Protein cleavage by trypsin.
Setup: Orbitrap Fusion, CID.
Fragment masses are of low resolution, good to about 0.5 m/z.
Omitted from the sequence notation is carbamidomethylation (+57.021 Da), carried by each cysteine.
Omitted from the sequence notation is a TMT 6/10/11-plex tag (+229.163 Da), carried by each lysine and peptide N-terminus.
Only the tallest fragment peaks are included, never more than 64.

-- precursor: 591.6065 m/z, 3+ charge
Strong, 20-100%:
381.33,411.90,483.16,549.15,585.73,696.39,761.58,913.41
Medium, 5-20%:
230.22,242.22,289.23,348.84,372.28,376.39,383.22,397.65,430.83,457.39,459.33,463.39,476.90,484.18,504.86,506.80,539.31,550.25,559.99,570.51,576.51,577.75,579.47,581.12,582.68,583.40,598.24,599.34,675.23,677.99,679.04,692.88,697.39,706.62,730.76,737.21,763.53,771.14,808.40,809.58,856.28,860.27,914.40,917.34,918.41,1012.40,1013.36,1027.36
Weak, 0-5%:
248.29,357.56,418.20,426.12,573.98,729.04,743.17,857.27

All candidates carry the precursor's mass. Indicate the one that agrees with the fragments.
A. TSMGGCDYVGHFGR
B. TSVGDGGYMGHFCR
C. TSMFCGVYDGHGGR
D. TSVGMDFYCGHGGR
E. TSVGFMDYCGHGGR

C
Matched ions (b and y): 5 for A, 4 for B, 21 for C, 10 for D and 9 for E.

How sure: 0.99
Peak labels: 242.22 [y5^2+], 289.23 [y3], 348.84 [b4^2+], 381.33 [y7^2+], 418.20 [b2], 426.12 [y4], 430.83 [y8^2+], 457.39 [b6^2+], 459.33 [y9^2+], 483.16 [y5], 484.18 [y5 isotope], 506.80 [b7^2+], 539.31 [y10^2+], 549.15 [b3], 585.73 [precursor-H2O^3+], 598.24 [y6], 696.39 [b4], 697.39 [b4 isotope], 761.58 [y7], 856.28 [b5], 857.27 [b5 isotope], 860.27 [y8], 913.41 [b6], 914.40 [b6 isotope], 917.34 [y9], 918.41 [y9 isotope], 1012.40 [b7], 1013.36 [b7 isotope]